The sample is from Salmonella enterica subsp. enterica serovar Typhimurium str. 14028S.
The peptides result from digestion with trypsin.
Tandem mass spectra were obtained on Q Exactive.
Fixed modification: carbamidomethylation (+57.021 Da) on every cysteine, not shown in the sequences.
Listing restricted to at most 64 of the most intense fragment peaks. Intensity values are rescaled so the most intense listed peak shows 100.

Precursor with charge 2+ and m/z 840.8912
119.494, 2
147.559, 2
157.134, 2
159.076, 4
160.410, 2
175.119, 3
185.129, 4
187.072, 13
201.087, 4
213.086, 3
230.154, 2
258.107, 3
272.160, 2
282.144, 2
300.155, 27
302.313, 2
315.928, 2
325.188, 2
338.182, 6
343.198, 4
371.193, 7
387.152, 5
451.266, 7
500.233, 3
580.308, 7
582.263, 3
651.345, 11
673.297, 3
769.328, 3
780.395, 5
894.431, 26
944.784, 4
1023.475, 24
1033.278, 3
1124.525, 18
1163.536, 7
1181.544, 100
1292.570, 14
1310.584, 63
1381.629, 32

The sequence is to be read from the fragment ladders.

With m/z 840.8912 and charge 2+, the precursor has a neutral mass of 1679.768 Da.

We read the y series from the C-terminus, starting from water plus a proton (19.018):
y1 175.119: +156.101 = R
y2 338.182: +163.063 = Y
y3 451.266: +113.084 = L/I
y4 580.308: +129.042 = E
y5 651.345: +71.037 = A
y6 780.395: +129.050 = E
y7 894.431: +114.036 = N
y8 1023.475: +129.044 = E
y9 1124.525: +101.050 = T
y10 1181.544: +57.019 = G
y11 1310.584: +129.040 = E
y12 1381.629: +71.045 = A
MH+ exceeds the last y ion by 299.15, corresponding to a gap that could be L/I + W

b ions in order from the N-terminus, measured from a proton (1.007):
b(n) 187.072: +186.065 = a gap that could be W, or A + D, or E + G
b(n) 300.155: +113.083 = L/I
b(n) 371.193: +71.038 = A
b(n) 500.233: +129.040 = E

Putting the steps together: [gap 186.065]LAEGTENEAELYR. This is not a full sequence. L = Leu or Ile.

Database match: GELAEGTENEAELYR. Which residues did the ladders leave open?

GE weighs 186.064, for the gap of 186.065.
Calculated mass 1679.764 Da; observed 1679.768 Da.

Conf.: very strong, 99%
Assigned peaks:
1181.544 → y10
1310.584 → y11
1381.629 → y12
300.155 → b3
894.431 → y7
1023.475 → y8
1124.525 → y9
1292.570 → y11-H2O
187.072 → b2
651.345 → y5
1163.536 → y10-H2O
580.308 → y4
451.266 → y3
371.193 → b4
338.182 → y2
780.395 → y6
201.087 → internal-AE
159.076 → a2
185.129 → internal-LA
343.198 → a4
175.119 → y1
258.107 → internal-AEG
500.233 → b5
157.134 → internal-LA-CO
272.160 → a3
282.144 → b3-H2O